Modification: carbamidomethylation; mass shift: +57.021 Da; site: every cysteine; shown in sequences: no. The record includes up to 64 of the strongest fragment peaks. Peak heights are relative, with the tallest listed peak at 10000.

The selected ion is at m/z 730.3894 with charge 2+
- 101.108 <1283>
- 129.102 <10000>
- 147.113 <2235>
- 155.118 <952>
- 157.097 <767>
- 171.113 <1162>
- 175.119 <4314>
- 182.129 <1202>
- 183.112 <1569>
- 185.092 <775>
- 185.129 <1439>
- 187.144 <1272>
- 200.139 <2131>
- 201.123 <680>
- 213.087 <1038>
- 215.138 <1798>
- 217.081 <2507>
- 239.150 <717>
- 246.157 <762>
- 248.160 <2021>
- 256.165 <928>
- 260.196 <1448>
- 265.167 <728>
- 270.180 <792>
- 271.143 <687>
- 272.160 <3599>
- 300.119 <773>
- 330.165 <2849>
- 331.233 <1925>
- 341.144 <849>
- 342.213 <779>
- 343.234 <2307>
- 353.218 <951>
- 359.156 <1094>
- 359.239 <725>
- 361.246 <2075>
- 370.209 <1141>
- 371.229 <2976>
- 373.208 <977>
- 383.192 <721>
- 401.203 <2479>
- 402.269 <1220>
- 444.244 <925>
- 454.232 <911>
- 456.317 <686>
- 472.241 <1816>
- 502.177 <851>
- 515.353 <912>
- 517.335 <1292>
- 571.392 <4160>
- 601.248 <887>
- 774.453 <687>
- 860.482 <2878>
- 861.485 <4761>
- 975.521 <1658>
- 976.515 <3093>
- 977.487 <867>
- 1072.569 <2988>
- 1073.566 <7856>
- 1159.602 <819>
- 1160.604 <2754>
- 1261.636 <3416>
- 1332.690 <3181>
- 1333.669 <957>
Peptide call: KATSPDSSDVIIAR (prob. 0.99)
Precursor mass error: -2.4 ppm
Cleavages seen: 9 of 13
Protein: Cuticular protein 49Ae (Cpr49Ae, Q95RB2)
Species: Drosophila melanogaster
Observed mass: 1458.764 Da
Labelled peaks:
101.108  a1+
175.119  y1+
182.129  b2-H2O+
183.112  b2-NH3+
200.139  b2+
246.157  y2+
300.119  int SPD
342.213  y3-NH3+
359.239  y3+
370.209  b4-H2O+
502.177  int PDSSD
571.392  y5+
601.248  int PDSSDV
860.482  y8+
975.521  y9+
1072.569  y10+
1159.602  y11+

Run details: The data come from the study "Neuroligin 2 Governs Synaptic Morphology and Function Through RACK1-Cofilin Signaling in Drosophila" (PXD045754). Sampled organism(s): Drosophila melanogaster. The sample: extract: affinity pull-down. The protein sample was treated with trypsin for digestion. Instrument = Q Exactive; fragmentation = HCD.